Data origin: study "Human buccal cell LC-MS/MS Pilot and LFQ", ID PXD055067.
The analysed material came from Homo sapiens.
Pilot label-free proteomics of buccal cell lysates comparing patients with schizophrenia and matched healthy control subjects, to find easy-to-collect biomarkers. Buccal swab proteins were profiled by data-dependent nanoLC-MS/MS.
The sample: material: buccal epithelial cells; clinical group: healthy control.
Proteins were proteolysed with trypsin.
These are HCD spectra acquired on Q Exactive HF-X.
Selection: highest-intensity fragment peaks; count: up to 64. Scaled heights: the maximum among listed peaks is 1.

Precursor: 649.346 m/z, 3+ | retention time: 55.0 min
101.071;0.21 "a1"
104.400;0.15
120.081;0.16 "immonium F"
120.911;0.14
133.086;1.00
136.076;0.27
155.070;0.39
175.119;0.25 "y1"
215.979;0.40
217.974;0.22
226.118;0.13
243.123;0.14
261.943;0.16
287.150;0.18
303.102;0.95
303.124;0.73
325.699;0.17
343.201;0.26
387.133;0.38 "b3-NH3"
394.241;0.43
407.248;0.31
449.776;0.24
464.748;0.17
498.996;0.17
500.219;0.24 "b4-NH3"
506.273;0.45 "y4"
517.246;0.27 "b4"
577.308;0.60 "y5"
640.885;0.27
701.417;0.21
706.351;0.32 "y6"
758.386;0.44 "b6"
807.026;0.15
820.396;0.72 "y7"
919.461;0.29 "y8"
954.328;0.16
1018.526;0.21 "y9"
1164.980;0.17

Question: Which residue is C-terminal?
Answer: It is arginine (R).

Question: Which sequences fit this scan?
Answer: QQM[Oxidation]ILQIGVVNEAPFSR [99%]

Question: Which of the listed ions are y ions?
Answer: y1, y4, y5, y6, y7, y8 and y9.

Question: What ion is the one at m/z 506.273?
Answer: The peak at m/z 506.273 is assigned to y4, which represents the last 4 residues (PFSR), charge 1+.

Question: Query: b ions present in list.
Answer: b4 and b6.

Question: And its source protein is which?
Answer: Desmocollin-2 (DSC2, Q02487), residues 429 to 445.